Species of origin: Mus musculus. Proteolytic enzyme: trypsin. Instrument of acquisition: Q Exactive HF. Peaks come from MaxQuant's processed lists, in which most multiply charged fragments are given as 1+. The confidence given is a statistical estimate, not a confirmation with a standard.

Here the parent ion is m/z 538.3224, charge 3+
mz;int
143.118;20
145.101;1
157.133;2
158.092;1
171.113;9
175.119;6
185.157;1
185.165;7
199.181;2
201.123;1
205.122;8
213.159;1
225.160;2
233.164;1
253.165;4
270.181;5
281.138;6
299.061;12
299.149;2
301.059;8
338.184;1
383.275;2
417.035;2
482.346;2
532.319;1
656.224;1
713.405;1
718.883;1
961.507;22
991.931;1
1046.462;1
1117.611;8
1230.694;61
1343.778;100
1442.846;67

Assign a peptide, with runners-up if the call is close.
1. GLVLLRPPTSLQYR: 99%

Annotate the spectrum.
mz,ion
1343.778,y11
1442.846,y12
1230.694,y10
961.507,y8
143.118,a2
171.113,b2
1117.611,y9
185.165,LV-CO internal
175.119,y1
270.181,b3
383.275,LLR internal
482.346,VLLR internal
338.184,y2
213.159,LV internal
201.123,SL internal
158.092,y1-NH3
532.319,precursor-H2O+++

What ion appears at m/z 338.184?
What appears at m/z 338.184 is y2, namely the last 2 residues (YR), charge 1+.

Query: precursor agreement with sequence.
Using the theoretical m/z of 538.3226, one obtains an error of -0.4 ppm.

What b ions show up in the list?
b2 and b3.